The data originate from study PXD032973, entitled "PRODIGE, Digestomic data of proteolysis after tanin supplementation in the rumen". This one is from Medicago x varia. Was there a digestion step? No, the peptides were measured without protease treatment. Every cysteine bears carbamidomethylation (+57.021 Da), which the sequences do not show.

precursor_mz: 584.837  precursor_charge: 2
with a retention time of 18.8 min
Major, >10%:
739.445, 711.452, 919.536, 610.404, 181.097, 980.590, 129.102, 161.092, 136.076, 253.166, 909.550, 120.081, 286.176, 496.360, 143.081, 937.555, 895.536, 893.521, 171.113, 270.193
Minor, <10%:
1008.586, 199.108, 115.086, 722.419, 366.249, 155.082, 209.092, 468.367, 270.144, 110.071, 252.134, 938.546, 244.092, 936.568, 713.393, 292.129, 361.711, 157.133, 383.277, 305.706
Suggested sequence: LRIINEPTAAA
ID confidence: 50%
Next best: IRIINEPTAAA, 25%; IRILNEPTAAA, 10%; LRILNEPTAAA, 10%
Precursor neutral mass: 1167.659 Da
Peak assignments, assuming the first:
739.445	b6
711.452	a6
919.536	b8-H2O
610.404	b5
181.097	internal-PT-H2O
980.590	a9
161.092	y2
253.166	b2-NH3
909.550	a8
496.360	b4
143.081	y2-H2O
937.555	b8
171.113	internal-PT-CO
270.193	b2
1008.586	b9
199.108	internal-PT
722.419	b6-NH3
366.249	b3-NH3
468.367	a4
270.144	internal-PTA
252.134	internal-PTA-H2O
244.092	internal-NE
361.711	b6-NH3++
383.277	b3
305.706	b5++